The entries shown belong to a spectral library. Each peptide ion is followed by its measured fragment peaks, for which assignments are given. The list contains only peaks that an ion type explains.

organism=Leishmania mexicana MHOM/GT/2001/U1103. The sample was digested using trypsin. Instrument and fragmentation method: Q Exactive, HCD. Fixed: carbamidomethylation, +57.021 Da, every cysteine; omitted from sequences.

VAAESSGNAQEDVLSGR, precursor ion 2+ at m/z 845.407
1519.69, 168 y15
1448.67, 260 y14
1431.63, 117 y14-17
1319.62, 999 y13
1302.60, 192 y13-17
1232.59, 770 y12
1145.55, 780 y11
1088.54, 380 y10
974.49, 678 y9
903.45, 599 y8
886.43, 206 y8-17
885.45, 75 y8-18
787.37, 44 b9
775.39, 585 y7
757.39, 56 y7-18
646.35, 499 y6
531.32, 893 y5
432.26, 545 y4
373.14, 41 int QED
371.19, 68 b4
359.16, 37 int AAES
330.14, 52 int SGNA
319.17, 626 y3
302.15, 50 y3-17
288.12, 133 int AES
272.12, 152 int AAE
270.11, 59 int AES-18
258.14, 41 int LSG
243.11, 33 int GNA
242.15, 407 b3
240.13, 53 int LSG-18
232.14, 265 y2
217.08, 37 int ES
201.09, 297 int AE
199.07, 42 int ES-18
Est. probability: 0.99